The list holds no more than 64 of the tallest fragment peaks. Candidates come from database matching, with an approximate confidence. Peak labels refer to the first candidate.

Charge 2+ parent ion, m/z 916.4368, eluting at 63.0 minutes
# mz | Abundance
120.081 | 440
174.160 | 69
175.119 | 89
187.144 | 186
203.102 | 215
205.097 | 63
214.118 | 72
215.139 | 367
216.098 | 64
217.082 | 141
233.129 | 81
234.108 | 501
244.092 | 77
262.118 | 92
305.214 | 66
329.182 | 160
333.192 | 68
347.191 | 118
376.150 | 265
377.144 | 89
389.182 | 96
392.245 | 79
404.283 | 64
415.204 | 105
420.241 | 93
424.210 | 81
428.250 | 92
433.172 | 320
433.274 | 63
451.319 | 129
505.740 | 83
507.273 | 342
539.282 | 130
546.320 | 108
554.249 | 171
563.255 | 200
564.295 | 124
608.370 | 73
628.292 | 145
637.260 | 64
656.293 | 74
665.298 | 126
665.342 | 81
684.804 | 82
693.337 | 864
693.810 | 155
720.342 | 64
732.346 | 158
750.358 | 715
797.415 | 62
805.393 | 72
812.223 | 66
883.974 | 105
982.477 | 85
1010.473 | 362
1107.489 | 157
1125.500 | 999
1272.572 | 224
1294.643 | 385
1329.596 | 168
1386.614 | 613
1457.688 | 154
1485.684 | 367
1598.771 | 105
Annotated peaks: y2 +TN (234.11), y3 +L (347.19), b1 +(tmtpro)-S (392.25), b2 +D (507.27), b3 +G (564.30), b4 +E (693.34), b5 +G (750.36), b7 +PY (1010.47), b8 +D (1125.50), b9 +F (1272.57), b10 +G (1329.60), b11 +G (1386.61), b12 +V (1485.68), b13 +L (1598.77), y2-18 (216.10), y2-17 (217.08), y3-18 (329.18), y4-18 (428.25), b5-18 (732.35), b8-18 (1107.49), a4 (665.34), a7 (982.48), a12 (1457.69), LT-28 internal (187.14), FG internal (205.10), GGV internal (214.12), LT internal (215.14), GEG internal (244.09), FGG internal (262.12), PYD internal (376.15), DFGG internal (377.14), GPYD internal (433.17), PYDFGG internal (637.26), imm. F (120.08), tag ion (305.21)
Putative peptide: (tmtpro)-SDGEGPYDFGGVLTN, probability 0.99
Mods: a TMTpro tag on the N-terminus
Molecular formula: C74[13C]7H119N17[15N]2O29
Share of listed intensity explained: 73%
Protein match: Protein SCAI (Scai, Q8C8N2)
Neutral mass: 1830.859 Da
Cleavage: one end was not made by the enzyme

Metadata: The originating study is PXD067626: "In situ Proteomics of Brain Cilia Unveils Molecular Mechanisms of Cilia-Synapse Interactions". The sample was prepared from Mus musculus. Experimental condition: extract: streptavidin-enriched biotinylated proteins. Proteins were cut into peptides with trypsin. The experiment used HCD for fragmentation.